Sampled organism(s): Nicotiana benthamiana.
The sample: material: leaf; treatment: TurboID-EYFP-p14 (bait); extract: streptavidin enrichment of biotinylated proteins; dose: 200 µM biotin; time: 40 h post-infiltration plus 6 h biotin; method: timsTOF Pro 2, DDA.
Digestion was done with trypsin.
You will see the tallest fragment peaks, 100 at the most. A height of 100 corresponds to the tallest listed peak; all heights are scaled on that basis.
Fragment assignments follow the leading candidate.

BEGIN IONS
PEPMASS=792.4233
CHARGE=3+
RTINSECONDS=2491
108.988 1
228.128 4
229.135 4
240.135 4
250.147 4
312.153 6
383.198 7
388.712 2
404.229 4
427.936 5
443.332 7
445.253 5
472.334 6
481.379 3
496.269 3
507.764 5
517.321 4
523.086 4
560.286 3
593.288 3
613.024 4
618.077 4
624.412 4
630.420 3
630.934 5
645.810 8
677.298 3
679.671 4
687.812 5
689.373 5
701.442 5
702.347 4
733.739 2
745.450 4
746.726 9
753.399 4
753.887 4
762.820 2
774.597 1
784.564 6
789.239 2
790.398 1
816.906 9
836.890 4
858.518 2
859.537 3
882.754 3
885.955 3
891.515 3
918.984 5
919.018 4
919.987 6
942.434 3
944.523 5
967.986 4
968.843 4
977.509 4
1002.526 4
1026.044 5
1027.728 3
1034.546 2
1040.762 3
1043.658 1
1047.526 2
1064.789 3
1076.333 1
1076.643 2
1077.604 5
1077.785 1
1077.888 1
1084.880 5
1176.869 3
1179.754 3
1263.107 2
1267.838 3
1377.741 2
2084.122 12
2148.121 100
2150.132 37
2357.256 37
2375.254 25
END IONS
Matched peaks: 630.420 y6, 745.450 y7 +D, 858.518 y8 +I, 1377.741 y12, 689.373 y12++, 753.399 y13++ +Q, 918.984 y16++ +AIF, 1026.044 y18++ +VD, 2148.121 y19 +P, 967.986 y17-NH3++, 2084.122 y19-CH4SO, 593.288 b6-NH3, 977.509 b17-H2O++, 2375.254 precursor, 404.229 internal FQK
Best match: QVPVDAIFQKDEM[Oxidation]IDIIGVTK - 0.90
Modified residues: oxidation on M13 | Formula: C106H175N25O34S | Explained intensity: 36% | Cleavages seen: 8 of 20 | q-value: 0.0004 | Measured neutral mass: 2374.248 Da | Stretches of unproven order: Q1-V2, V4-D5, A6-F8, K10-M13, I16-K21